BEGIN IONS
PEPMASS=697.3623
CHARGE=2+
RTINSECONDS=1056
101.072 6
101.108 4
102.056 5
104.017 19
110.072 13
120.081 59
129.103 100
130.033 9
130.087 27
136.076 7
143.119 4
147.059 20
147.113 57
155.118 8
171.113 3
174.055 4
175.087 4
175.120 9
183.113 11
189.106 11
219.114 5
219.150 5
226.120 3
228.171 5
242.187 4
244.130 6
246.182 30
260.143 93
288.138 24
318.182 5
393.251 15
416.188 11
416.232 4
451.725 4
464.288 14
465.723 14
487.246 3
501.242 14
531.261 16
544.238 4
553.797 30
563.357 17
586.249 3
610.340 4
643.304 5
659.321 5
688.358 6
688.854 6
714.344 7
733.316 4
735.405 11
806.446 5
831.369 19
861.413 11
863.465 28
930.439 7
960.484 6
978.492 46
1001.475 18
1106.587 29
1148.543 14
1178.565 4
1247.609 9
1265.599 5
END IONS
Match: C[Propionamide]LKDGAGDVAFVK (probable)
Modified residues: propionamide on C1; Formula: C61H100N16O19S; Intensity explained: 83%; Bond coverage: 11 of 12; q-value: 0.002
Fragment annotation: 147.113 y1+, 246.182 y2+, 393.251 y3+, 464.288 y4+, 563.357 y5+, 735.405 y7+, 806.446 y8+, 863.465 y9+, 978.492 y10+, 1106.587 y11+, 553.797 y11++, 610.340 y12++, 288.138 b2+, 416.232 b3+, 531.261 b4+, 659.321 b6+, 831.369 b8+, 416.188 b8++, 930.439 b9+, 465.723 b9++, 1001.475 b10+, 501.242 b10++, 1148.543 b11+, 1247.609 b12+, 129.103 y1-H2O+, 130.087 y1-NH3+, 228.171 y2-H2O+, 960.484 y10-H2O+, 147.059 a1+, 260.143 a2+, 688.358 parent-H2O++, 688.854 parent-NH3++, 143.119 int(VA-CO), 171.113 int(VA), 219.114 int(AF), 242.187 int(LK), 244.130 int(KD), 318.182 int(VAF), 101.108 immonium K, 120.081 immonium F

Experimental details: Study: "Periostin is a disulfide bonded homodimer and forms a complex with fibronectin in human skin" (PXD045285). Species: Homo sapiens. Protein digestion was performed with trypsin. Recorded with HCD fragmentation (instrument: Orbitrap Eclipse).